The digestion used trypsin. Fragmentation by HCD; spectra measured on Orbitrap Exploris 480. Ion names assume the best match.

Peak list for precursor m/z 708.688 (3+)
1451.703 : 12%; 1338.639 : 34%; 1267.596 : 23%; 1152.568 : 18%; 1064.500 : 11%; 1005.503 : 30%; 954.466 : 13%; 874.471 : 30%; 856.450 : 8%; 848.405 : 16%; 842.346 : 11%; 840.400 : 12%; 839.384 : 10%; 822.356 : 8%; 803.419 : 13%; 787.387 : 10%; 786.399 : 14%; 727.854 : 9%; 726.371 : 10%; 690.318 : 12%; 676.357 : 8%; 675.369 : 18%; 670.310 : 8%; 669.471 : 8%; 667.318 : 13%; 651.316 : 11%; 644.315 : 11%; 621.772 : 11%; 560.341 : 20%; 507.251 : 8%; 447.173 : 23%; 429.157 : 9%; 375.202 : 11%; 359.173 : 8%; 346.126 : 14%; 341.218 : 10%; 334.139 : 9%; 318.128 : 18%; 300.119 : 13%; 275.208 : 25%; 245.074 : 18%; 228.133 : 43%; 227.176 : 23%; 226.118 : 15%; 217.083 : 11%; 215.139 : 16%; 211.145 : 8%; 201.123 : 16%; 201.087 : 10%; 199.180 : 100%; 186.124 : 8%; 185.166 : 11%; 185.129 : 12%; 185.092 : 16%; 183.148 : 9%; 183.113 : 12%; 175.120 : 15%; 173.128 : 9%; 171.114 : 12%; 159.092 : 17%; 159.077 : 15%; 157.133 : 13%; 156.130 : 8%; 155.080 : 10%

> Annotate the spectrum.
275.208,y2
560.341,y5
675.369,y6
803.419,y7
874.471,y8
1005.503,y9
1152.568,y10
1267.596,y11
1338.639,y12
1451.703,y13
726.371,y13²⁺
848.405,y15²⁺
227.176,b2
786.399,y7-NH3
856.450,y8-H2O
839.384,y15-H2O²⁺
954.466,b9-H2O
199.180,a2
157.133,int(IA-CO)
171.114,int(GI)
185.129,int(IA)
215.139,int(LT)
217.083,int(TD)
300.119,int(TTD-H2O)
318.128,int(TTD)
334.139,int(ADF)
346.126,int(TDE)
447.173,int(TTDE)

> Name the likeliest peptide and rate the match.
- LLTTDEIADFMAQN(deam)GIDKK (confidence 0.99)